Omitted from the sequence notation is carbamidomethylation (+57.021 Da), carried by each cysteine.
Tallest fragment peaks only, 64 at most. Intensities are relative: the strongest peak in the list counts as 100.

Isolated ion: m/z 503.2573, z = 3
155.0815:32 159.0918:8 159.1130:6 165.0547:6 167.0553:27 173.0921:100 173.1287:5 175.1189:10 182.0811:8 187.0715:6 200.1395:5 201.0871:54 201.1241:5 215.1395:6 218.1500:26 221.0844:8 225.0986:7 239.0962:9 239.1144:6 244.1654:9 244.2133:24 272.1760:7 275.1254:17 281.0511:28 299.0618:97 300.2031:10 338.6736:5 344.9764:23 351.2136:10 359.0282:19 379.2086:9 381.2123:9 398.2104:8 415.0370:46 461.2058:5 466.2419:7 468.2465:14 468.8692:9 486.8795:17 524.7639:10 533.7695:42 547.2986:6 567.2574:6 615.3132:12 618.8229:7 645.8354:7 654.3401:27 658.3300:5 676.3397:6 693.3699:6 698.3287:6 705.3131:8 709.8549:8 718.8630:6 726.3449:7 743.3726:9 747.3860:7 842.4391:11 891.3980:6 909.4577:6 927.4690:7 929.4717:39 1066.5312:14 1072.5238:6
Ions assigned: y2 218.15, y3 381.21, y4 468.25, y5 615.31, y6 743.37, y7 842.44, y8 929.47, y9 1066.53, y9^2 533.77, y11^2 618.82, y12^2 654.34, y13^2 718.86, b2 201.09, y2-H2O 200.14, y2-NH3 201.12, y6-NH3 726.34, y9-H2O^2 524.76, y13-H2O^2 709.85, a2 173.09, HS internal 225.10, AGIH internal 379.21
Best candidate: AEAGIHSVQFSYAK 0.99
Formula: C68H102N18O21
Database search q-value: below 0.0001
Source protein: Uncharacterized protein (EHI_010710, C4LYV8)
Protein positions: 192-205
Neutral mass: 1506.750 Da

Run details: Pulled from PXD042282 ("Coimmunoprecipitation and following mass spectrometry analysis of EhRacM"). The sample was sourced from Entamoeba histolytica HM-1:IMSS. Conditions of this sample: strain: HM-1:IMSS; material: trophozoites; genotype: HA-EhRacM overexpression; treatment: DSP crosslinking; medium: BIS medium; extract: anti-HA co-immunoprecipitation eluate. Protease for the digest: trypsin. Mass spectrometer used: Orbitrap Fusion Lumos.